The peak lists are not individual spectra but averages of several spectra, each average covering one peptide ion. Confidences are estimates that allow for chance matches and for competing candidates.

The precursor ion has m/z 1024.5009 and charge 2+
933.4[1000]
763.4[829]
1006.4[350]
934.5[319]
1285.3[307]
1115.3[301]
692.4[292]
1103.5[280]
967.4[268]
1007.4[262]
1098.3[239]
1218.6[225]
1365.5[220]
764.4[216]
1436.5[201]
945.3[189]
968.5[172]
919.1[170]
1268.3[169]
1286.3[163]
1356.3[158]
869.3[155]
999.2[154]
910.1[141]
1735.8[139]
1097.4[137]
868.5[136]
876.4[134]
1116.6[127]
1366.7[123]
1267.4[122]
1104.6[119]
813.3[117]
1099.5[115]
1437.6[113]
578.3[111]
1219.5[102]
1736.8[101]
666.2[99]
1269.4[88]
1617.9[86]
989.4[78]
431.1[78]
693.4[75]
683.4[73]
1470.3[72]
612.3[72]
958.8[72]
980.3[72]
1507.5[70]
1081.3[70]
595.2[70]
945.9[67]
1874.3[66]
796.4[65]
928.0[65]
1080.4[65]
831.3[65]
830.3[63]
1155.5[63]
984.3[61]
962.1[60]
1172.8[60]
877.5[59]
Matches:
1. NPTGGNAAFDAVGIANFQQR (prob. 99%)
Elemental formula: C88H134N28O29
Source protein: Acid phosphatase (pho1, P08091)
Position in protein: 73-92
Taxon: Schizosaccharomyces pombe
Peak labels:
933.4[1000] y8
763.4[829] y6
1006.4[350] unassigned
934.5[319] y8 iso1
1285.3[307] b14
1115.3[301] b12
692.4[292] y5
1103.5[280] y10
967.4[268] y19(2+)
1007.4[262] unassigned
1098.3[239] b12-NH3
1218.6[225] y11
1365.5[220] y12
764.4[216] y6 iso1
1436.5[201] y13
945.3[189] b10
968.5[172] unassigned
919.1[170] y18(2+)
1268.3[169] unassigned
1286.3[163] b14 iso1
1356.3[158] unassigned
869.3[155] unassigned
999.2[154] b11-NH3
910.1[141] y18-H2O(2+)
1735.8[139] y17
1097.4[137] b12-H2O
868.5[136] y17(2+)
876.4[134] y7
1116.6[127] unassigned
1366.7[123] y12 iso1
1267.4[122] b14-H2O
1104.6[119] y10 iso1
813.3[117] b9-NH3
1099.5[115] b12-NH3 iso1
1437.6[113] y13 iso1
578.3[111] y4
1219.5[102] y11 iso1
1736.8[101] y17 iso1
666.2[99] b8-NH3
1269.4[88] unassigned
1617.9[86] b17
989.4[78] unassigned
431.1[78] y3
693.4[75] y5 iso1
683.4[73] unassigned
1470.3[72] unassigned
612.3[72] b7
958.8[72] unassigned
980.3[72] unassigned
1507.5[70] y14
1081.3[70] unassigned
595.2[70] b7-NH3
945.9[67] unassigned
1874.3[66] unassigned
796.4[65] unassigned
928.0[65] unassigned
1080.4[65] unassigned
831.3[65] unassigned
830.3[63] b9
1155.5[63] b13-NH3
984.3[61] unassigned
962.1[60] unassigned
1172.8[60] unassigned
877.5[59] y7 iso1

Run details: Organism of origin: Schizosaccharomyces pombe. For these spectra the fragmentation method was CID. Expect fragment mass errors of up to 0.5 m/z.